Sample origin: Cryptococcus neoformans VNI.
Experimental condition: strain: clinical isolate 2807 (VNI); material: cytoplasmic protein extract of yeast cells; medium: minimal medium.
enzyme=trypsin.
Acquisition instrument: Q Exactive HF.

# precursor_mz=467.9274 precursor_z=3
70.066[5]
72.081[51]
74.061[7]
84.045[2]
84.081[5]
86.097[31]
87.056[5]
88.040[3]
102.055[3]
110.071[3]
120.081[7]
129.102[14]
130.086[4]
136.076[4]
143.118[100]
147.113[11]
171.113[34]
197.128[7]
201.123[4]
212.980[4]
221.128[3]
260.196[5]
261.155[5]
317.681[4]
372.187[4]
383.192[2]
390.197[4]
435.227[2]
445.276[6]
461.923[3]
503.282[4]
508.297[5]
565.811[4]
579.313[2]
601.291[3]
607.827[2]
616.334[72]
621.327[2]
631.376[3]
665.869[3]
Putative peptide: AVTDRIDSVGQLK (0.99)
Formula: C59H104N18O21
Calculated mass: 1400.7623 Da
Precursor error: -1.4 ppm
Intensity explained: 84%
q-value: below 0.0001
Protein: ATP synthase subunit 4 (CNAG_01586, J9VWJ8)
Order taken from the database: R5-D7, S8-V9, G10-Q11
Peak labels:
a2 143.118
y11^2 616.334
imm V 72.081
b2 171.113
imm L/I 86.097
y1-H2O 129.102
y1 147.113
y1^2 74.061
y4 445.276
imm K-NH3 84.081
y2 260.196
y9^2 508.297
y1-NH3 130.086
y10^2 565.811
int SVGQ 372.187
int VT 201.123
y6 631.376
imm D 88.040
y12^2 665.869
p-H2O^3 461.923
y11-NH3^2 607.827
imm Q-NH3 84.045